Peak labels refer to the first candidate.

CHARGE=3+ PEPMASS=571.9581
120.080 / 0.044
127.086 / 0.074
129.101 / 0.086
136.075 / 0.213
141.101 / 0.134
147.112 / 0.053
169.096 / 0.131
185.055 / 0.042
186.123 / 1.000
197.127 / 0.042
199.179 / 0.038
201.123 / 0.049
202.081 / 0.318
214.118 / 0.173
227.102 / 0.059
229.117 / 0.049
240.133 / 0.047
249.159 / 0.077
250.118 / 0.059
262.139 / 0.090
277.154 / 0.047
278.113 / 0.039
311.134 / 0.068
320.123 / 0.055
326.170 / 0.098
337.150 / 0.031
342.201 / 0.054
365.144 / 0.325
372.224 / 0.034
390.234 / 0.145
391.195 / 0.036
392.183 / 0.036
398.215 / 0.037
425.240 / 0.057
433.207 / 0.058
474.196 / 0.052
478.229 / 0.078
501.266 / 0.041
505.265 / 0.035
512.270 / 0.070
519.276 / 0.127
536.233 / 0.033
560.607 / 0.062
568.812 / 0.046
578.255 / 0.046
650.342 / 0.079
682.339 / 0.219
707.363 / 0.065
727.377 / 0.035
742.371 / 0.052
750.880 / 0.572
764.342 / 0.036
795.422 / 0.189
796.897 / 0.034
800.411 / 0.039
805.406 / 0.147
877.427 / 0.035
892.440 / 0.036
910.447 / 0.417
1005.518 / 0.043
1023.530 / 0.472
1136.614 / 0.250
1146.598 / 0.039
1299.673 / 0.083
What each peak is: y1 (147.112) | y2 (262.139) | y3 (390.234) | y4 (519.276) | y5 (682.339) | y6 (795.422) | y6^2 (398.215) | y7 (910.447) | y8 (1023.530) | y8^2 (512.270) | y9 (1136.614) | y9^2 (568.812) | y10 (1299.673) | y10^2 (650.342) | y11^2 (707.363) | y12^2 (750.880) | y13^2 (800.411) | b2 (214.118) | b5 (578.255) | y1-H2O (129.101) | y3-H2O (372.224) | y4-H2O (501.266) | y7-H2O (892.440) | y8-H2O (1005.518) | y12-NH3^2 (742.371) | a2 (186.123) | int. LD-CO (201.123) | int. SN (202.081) | int. LD (229.117) | int. YL-CO (249.159) | int. NY-CO (250.118) | int. YL (277.154) | int. NY (278.113) | int. LLD (342.201) | int. SNY (365.144) | int. NYL (391.195) | int. DLY (392.183) | int. SNYL (478.229) | int. YLLD (505.265) | int. YEKD (536.233) | Imm-Y (136.075)
Sequence: NVSNYLLDLYEKDK
Confidence in the match: 0.99
PTMs: none | Precursor error: -5.6 ppm | Backbone bonds with an ion: 13 of 13 | From protein: Abortive phage infection protein C-terminal domain-containing protein (MMP0481, Q6LZZ2) | Protein's organism: Methanococcus maripaludis | Measured neutral mass: 1712.852 Da | Stretches of unproven order: none

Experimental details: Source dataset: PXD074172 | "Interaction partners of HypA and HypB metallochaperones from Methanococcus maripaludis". The biological material was derived from Methanococcus maripaludis. The sample: material: Strep-Tactin affinity-purified protein complexes. Cleaved with trypsin. Which instrument? Orbitrap Fusion Lumos.